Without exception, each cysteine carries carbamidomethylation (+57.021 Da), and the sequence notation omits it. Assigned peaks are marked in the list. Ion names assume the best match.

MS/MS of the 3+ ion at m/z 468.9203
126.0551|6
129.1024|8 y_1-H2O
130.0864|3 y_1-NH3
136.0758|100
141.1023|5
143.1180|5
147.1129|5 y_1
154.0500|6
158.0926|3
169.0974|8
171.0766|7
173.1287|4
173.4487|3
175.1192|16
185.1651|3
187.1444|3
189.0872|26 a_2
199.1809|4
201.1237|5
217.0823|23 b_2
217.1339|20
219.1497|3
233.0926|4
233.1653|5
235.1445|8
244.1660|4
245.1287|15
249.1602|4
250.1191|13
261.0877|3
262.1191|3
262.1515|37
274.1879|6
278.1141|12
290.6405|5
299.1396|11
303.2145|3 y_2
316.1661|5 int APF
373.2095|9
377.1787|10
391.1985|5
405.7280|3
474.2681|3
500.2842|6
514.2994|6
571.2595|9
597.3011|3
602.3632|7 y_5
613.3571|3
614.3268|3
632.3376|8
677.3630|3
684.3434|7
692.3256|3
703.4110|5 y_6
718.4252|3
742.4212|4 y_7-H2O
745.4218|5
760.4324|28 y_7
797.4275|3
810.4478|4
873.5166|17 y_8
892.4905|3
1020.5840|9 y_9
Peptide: SEAPFIGTGLERK
Assignment confidence: firm
PTMs: none; Source protein: DNA-directed RNA polymerase subunit beta (rpoB, Q8RHI6); Location: 653-665; Organism: Fusobacterium nucleatum; Measured neutral mass: 1403.739 Da

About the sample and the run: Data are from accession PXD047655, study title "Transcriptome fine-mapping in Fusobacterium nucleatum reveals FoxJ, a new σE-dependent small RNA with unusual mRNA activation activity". The sample comes from Fusobacterium nucleatum subsp. nucleatum ATCC 23726. Sample details: strain: ATCC 23726; material: cells; genome: NZ_CP028109.1. Peptides were produced with trypsin as the protease. Tandem mass spectra were obtained on Orbitrap Fusion by means of HCD fragmentation.